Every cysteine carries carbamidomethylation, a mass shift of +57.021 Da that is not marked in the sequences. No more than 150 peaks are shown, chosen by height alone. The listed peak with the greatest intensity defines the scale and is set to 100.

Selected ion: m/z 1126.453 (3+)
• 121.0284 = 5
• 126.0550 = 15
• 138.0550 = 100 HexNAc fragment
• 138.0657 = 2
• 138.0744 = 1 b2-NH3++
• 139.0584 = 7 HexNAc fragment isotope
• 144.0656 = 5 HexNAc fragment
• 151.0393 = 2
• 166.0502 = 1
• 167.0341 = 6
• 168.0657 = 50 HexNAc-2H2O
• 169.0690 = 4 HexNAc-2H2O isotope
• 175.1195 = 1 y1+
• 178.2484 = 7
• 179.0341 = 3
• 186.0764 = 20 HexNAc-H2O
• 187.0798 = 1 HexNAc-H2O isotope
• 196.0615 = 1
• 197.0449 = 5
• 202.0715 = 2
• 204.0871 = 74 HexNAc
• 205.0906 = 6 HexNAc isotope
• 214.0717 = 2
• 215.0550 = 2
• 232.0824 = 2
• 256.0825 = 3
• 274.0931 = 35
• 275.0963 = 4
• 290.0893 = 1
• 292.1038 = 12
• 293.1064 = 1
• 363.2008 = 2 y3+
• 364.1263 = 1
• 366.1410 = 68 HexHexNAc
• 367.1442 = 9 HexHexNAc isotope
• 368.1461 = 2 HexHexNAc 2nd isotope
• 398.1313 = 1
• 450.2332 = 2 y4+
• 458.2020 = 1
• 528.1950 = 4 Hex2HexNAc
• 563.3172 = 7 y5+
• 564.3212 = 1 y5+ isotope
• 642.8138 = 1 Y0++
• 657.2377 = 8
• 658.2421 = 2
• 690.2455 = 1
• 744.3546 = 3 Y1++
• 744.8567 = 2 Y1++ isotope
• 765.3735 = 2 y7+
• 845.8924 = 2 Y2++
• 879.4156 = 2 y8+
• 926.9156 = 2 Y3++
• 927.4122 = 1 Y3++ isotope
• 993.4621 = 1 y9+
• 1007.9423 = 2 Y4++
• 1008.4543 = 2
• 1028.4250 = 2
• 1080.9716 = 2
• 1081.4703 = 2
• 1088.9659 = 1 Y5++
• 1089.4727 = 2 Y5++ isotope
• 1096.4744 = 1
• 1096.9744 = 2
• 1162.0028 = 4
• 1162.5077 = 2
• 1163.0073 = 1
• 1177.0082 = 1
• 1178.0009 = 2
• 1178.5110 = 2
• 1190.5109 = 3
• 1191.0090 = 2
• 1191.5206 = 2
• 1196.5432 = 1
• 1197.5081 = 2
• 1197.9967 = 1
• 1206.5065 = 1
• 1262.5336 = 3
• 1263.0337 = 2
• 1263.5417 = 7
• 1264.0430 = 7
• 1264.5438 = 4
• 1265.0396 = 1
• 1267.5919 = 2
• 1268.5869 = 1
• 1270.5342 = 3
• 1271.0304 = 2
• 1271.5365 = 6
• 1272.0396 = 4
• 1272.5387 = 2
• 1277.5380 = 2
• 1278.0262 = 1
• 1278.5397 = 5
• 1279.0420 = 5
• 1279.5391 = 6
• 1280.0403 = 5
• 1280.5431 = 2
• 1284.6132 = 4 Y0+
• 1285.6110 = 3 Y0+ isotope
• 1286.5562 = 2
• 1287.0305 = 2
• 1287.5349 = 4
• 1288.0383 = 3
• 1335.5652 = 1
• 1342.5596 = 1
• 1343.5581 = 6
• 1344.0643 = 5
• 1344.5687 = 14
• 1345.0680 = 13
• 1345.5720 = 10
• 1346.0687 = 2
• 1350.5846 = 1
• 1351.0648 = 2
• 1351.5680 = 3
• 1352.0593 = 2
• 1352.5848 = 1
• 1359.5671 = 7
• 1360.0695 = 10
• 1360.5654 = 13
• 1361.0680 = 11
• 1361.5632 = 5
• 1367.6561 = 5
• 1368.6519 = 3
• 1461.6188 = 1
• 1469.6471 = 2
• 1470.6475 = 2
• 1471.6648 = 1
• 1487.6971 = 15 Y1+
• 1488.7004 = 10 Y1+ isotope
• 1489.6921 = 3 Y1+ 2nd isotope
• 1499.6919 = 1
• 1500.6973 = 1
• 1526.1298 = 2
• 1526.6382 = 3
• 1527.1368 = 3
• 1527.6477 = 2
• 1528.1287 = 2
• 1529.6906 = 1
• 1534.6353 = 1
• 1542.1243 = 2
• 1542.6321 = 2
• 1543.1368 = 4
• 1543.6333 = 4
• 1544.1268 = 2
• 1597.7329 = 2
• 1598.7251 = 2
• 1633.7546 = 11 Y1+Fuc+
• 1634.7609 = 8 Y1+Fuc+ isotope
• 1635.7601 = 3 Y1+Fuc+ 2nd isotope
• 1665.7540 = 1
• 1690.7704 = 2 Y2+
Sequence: YKNNSDISSTR carrying about 2093 Da of N-glycan of unsettled composition
Chance of being right: 90%
Observed mass: 3376.337 Da

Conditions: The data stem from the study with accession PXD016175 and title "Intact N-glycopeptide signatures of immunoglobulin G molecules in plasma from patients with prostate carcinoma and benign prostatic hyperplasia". Source organism: Homo sapiens. Digestion: trypsin. The peptide ions were fragmented by HCD; the mass spectrometer was Orbitrap Fusion Lumos.